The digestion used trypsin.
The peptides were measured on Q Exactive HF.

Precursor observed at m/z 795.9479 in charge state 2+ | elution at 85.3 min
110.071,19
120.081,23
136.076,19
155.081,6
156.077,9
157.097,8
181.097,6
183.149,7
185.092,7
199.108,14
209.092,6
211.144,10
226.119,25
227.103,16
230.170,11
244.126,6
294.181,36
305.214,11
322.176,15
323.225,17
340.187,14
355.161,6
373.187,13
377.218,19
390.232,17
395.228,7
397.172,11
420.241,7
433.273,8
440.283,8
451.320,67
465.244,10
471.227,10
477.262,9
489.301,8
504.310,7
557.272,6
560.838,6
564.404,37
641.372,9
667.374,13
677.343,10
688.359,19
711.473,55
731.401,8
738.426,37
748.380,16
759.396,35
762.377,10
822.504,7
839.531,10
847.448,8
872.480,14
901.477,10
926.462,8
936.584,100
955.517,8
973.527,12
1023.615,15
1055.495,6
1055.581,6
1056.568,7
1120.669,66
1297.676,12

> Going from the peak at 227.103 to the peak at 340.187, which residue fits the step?
The spacing of 113.084 matches leucine or isoleucine (L/I), whose residue mass is 113.084.

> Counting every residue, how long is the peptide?
It contains 11 residues.

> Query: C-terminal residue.
That is lysine (K).

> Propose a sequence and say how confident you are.
EPLMPSPQFIK(tmtpro)
Probability correct: 99%

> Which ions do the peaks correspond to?
936.584 = y5, 451.320 = y1, 1120.669 = y7, 711.473 = y3, 564.404 = y2, 226.119 = int. PQ, 120.081 = imm. F, 227.103 = b2, 1023.615 = y6, 322.176 = b3-H2O, 340.187 = b3, 199.108 = a2, 373.187 = int. PQF, 305.214 = whole tag, 211.144 = int. PL, 471.227 = b4, 839.531 = y4, 157.097 = int. PS-CO, 185.092 = int. PS, 822.504 = y4-NH3, 183.149 = int. PL-CO, 557.272 = int. PSPQF, 560.838 = y7++, 209.092 = b2-H2O

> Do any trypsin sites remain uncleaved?
Zero.

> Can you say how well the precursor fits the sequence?
By calculation the m/z is 795.9479, which means an error of 0.0 ppm.